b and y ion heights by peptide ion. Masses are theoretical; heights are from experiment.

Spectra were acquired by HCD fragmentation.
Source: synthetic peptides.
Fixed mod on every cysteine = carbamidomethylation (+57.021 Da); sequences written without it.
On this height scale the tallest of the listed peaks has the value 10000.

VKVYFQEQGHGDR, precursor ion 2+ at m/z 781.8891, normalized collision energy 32
175.1190 ... 2100 (y1) / 228.1707 ... 5098 (b2) / 290.1459 ... 300 (y2) / 327.2391 ... 3799 (b3) / 347.1674 ... 1600 (y3) / 463.7074 ... 300 (y8(2+)) / 484.2263 ... 1000 (y4) / 490.3024 ... 600 (b4)
537.2416 ... 1200 (y9(2+)) / 541.2477 ... 2300 (y5) / 618.7733 ... 2000 (y10(2+)) / 637.3708 ... 400 (b5) / 668.3074 ... 2600 (y11(2+)) / 669.3063 ... 2600 (y6) / 732.3549 ... 3000 (y12(2+)) / 765.4294 ... 200 (b6)
798.3489 ... 3201 (y7) / 894.4720 ... 200 (b7) / 926.4075 ... 4099 (y8) / 1022.5306 ... 200 (b8) / 1073.4760 ... 6802 (y9) / 1216.6110 ... 300 (b10) / 1236.5392 ... 10000 (y10) / 1273.6324 ... 200 (b11)
1335.6077 ... 6001 (y11) / 1388.6593 ... 500 (b12)

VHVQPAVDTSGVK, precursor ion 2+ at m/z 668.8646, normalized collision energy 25
147.1128 ... 339 (y1) / 237.1346 ... 10000 (b2) / 336.2030 ... 6270 (b3) / 437.2375 ... 170 (y9(2+)) / 464.2616 ... 4575 (b4) / 491.2824 ... 1017 (y5) / 606.3093 ... 508 (y6) / 619.3304 ... 4746 (y12(2+))
705.3777 ... 170 (y7) / 731.4199 ... 170 (b7) / 776.4149 ... 339 (y8) / 846.4468 ... 339 (b8) / 873.4677 ... 9150 (y9) / 1001.5262 ... 3728 (y10) / 1091.5480 ... 339 (b11) / 1100.5946 ... 7798 (y11)
1190.6165 ... 339 (b12)

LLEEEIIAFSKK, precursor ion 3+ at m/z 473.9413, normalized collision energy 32
147.1128 ... 800 (y1) / 227.1754 ... 2200 (b2) / 255.1577 ... 200 (y4(2+)) / 275.2078 ... 1100 (y2) / 290.6763 ... 500 (y5(2+)) / 347.2183 ... 500 (y6(2+)) / 356.2180 ... 800 (b3) / 362.2398 ... 2600 (y3)
403.7604 ... 200 (y7(2+)) / 468.2816 ... 200 (y8(2+)) / 485.2606 ... 1000 (b4) / 509.3082 ... 3799 (y4) / 532.8030 ... 600 (y9(2+)) / 580.3453 ... 10000 (y5) / 597.3243 ... 1500 (y10(2+)) / 614.3032 ... 2700 (b5)
653.8663 ... 1100 (y11(2+)) / 693.4294 ... 6201 (y6) / 727.3873 ... 900 (b6) / 806.5134 ... 2200 (y7) / 935.5560 ... 2000 (y8) / 1064.5986 ... 1600 (y9) / 1193.6412 ... 300 (y10)

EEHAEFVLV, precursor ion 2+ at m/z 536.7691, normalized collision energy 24
118.0863 ... 2100 (y1) / 231.1703 ... 3701 (y2) / 421.6876 ... 900 (b7(2+)) / 467.1885 ... 200 (b4) / 478.2296 ... 700 (b8(2+)) / 596.2311 ... 500 (b5) / 743.2995 ... 2200 (b6) / 842.3679 ... 10000 (b7)
955.4520 ... 3601 (b8)

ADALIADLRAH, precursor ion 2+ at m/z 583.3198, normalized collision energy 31
156.0768 ... 1000 (y1) / 187.0713 ... 1100 (b2) / 227.1139 ... 300 (y2) / 258.1085 ... 8301 (b3) / 341.6852 ... 200 (y6(2+)) / 371.1925 ... 5298 (b4) / 383.2150 ... 400 (y3) / 398.2272 ... 1300 (y7(2+))
454.7693 ... 1100 (y8(2+)) / 484.2766 ... 800 (b5) / 490.2878 ... 1000 (y9(2+)) / 496.2990 ... 4199 (y4) / 547.8013 ... 300 (y10(2+)) / 555.3137 ... 200 (b6) / 611.3260 ... 2800 (y5) / 682.3631 ... 10000 (y6)
795.4471 ... 7100 (y7) / 908.5312 ... 900 (y8) / 939.5258 ... 300 (b9) / 979.5684 ... 300 (y9) / 1010.5629 ... 400 (b10)